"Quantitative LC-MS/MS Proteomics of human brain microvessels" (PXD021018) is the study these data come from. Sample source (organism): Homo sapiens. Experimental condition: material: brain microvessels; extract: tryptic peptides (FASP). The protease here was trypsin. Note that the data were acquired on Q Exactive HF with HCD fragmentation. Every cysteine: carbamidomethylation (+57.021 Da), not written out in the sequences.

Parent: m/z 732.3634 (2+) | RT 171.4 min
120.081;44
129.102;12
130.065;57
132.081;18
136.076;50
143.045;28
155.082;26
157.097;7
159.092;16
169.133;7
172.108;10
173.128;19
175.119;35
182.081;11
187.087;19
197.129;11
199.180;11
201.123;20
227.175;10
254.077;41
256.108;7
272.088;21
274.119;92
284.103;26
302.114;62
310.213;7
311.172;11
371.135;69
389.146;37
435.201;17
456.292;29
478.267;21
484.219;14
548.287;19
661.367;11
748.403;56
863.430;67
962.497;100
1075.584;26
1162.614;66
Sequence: DWSIVDSILMER
Posterior probability: 0.99
Modified residues: none
Elemental formula: C64H102N16O21S
Monoisotopic mass: 1462.7126 Da
Matched intensity: 64%
Backbone bonds with an ion: 9 of 11
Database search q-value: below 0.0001
Order not shown by the fragments: D1-W2, M10-E11
Peaks accounted for: 159.092 (Imm-W), 173.128 (internal SI-CO), 175.119 (y1), 199.180 (internal IL-CO), 201.123 (internal SI), 227.175 (internal IL), 274.119 (a2), 284.103 (b2-H2O), 302.114 (b2), 371.135 (b3-H2O), 389.146 (b3), 435.201 (y3), 484.219 (b4-H2O), 548.287 (y4), 661.367 (y5), 748.403 (y6), 863.430 (y7), 962.497 (y8), 1075.584 (y9), 1162.614 (y10)